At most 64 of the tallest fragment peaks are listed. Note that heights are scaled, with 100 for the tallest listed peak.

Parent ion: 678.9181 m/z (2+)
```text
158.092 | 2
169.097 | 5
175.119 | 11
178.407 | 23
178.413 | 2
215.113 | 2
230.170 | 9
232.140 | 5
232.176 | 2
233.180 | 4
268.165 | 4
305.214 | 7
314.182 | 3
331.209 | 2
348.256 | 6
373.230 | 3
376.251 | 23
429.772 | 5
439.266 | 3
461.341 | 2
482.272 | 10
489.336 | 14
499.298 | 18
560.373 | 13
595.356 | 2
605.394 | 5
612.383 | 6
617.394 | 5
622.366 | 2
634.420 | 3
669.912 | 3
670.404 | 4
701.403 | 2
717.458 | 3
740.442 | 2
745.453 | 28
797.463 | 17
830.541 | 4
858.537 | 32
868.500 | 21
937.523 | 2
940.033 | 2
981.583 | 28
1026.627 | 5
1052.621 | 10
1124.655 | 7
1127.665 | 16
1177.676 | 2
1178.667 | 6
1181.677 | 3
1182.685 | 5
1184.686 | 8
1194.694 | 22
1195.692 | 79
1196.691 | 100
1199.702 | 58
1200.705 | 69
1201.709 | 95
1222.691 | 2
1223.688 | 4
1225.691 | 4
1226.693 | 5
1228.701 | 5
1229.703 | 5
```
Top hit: [TMTpro]-ALAGQLPAVGR [confident]
Modified residues: a TMTpro tag on the N-terminus | Monoisotopic mass: 1355.8210 Da | Error: +0.5 ppm | Explained intensity: 33% | Bonds covered: 9 of 10 | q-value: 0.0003 | From protein: Autophagy-related protein 13 (ATG13, O75143) | Precursor neutral mass: 1355.822 Da | Residues whose order the peaks leave open: P7-A8
Fragment assignments:
- y1-NH3, 158.09
- y1, 175.12
- y2-NH3, 215.11
- y2, 232.14
- int(PAV), 268.17
- cleaved tag, 305.21
- y3-NH3, 314.18
- y3, 331.21
- a1, 348.26
- b1, 376.25
- a2, 461.34
- y5-NH3, 482.27
- b2, 489.34
- y5, 499.30
- b3, 560.37
- y6-NH3, 595.36
- y6, 612.38
- b4, 617.39
- p-H2O²⁺, 669.91
- p-NH3²⁺, 670.40
- a5, 717.46
- y7, 740.44
- b5, 745.45
- y8, 797.46
- a6, 830.54
- b6, 858.54
- y9, 868.50
- y10, 981.58
- b8, 1026.63

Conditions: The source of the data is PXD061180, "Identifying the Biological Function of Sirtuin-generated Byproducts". Species: Homo sapiens. Sample details: strain: HCT116; material: cell lysate; extract: soluble fraction after 48-58 °C heat gradient; multiplexed treatments: water control, O-acetyl-ADP-ribose, ADP-ribose, nicotinamide, NAD, AMP (1 mM each). The digest was prepared with trypsin. How were the spectra acquired? On Orbitrap Fusion Lumos, using HCD.